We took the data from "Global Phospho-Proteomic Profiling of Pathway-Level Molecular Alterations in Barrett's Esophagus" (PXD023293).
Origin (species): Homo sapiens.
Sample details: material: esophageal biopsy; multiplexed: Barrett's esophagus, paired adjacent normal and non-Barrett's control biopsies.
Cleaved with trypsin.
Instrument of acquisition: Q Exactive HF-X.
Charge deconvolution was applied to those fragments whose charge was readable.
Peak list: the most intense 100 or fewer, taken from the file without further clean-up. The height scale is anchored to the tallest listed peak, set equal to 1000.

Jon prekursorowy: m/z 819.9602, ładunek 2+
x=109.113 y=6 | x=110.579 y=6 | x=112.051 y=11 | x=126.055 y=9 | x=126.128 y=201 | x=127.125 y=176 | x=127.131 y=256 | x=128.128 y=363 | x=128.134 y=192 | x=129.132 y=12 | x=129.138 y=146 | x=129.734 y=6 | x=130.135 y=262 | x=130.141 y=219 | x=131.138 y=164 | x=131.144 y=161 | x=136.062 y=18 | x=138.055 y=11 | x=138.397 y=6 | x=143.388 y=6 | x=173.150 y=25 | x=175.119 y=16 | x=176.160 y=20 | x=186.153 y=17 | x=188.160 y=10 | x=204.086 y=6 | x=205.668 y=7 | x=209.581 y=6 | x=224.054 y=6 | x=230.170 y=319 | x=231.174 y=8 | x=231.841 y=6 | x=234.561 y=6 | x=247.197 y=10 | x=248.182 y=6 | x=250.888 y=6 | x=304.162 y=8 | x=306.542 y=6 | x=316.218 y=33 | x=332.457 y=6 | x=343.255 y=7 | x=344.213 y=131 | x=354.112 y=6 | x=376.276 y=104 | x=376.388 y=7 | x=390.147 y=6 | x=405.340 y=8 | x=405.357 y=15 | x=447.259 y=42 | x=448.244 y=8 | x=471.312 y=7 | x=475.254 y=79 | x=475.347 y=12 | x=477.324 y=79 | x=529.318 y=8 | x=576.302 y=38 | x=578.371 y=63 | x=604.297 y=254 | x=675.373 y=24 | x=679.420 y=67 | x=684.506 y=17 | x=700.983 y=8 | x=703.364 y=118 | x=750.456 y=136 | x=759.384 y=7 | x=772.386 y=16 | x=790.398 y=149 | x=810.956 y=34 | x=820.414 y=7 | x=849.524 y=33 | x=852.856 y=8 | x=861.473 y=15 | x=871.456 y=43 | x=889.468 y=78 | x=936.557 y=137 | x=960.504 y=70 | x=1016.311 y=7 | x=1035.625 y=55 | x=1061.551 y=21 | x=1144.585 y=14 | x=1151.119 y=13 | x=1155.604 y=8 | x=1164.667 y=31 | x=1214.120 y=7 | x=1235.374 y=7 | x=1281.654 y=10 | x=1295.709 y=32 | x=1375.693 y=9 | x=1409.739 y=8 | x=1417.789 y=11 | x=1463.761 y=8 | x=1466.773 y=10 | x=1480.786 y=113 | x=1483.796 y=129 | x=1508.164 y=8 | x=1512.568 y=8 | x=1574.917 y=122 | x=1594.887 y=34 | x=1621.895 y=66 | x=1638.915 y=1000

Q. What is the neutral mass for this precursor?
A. 1637.906 Da, from (m/z − 1.00728) × 2.

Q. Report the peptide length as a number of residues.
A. 11 amino acid residues.

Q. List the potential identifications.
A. [TMT6plex]-NMEVSVATTTK[TMT6plex]
Confidence: 0.99
Close rivals: none in contention

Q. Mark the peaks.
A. 376.276 is y1 | 477.324 is y2 | 578.371 is y3 | 679.420 is y4 | 750.456 is y5 | 849.524 is y6 | 936.557 is y7 | 1035.625 is y8 | 1164.667 is y9 | 1295.709 is y10 | 344.213 is b1 | 475.254 is b2 | 604.297 is b3 | 703.364 is b4 | 790.398 is b5 | 889.468 is b6 | 960.504 is b7 | 1061.551 is b8 | 772.386 is b5-H2O | 871.456 is b6-H2O | 1144.585 is b9-H2O | 316.218 is a1 | 447.259 is a2 | 576.302 is a3 | 675.373 is a4 | 861.473 is a6 | 810.956 is p-H2O++ | 1638.915 is p | 230.170 is whole tag | 126.128 is reporter ion | 127.125 is reporter ion | 127.131 is reporter ion | 128.128 is reporter ion | 128.134 is reporter ion | 129.132 is reporter ion | 129.138 is reporter ion | 130.135 is reporter ion | 130.141 is reporter ion | 131.138 is reporter ion | 131.144 is reporter ion | 231.174 is whole tag isotope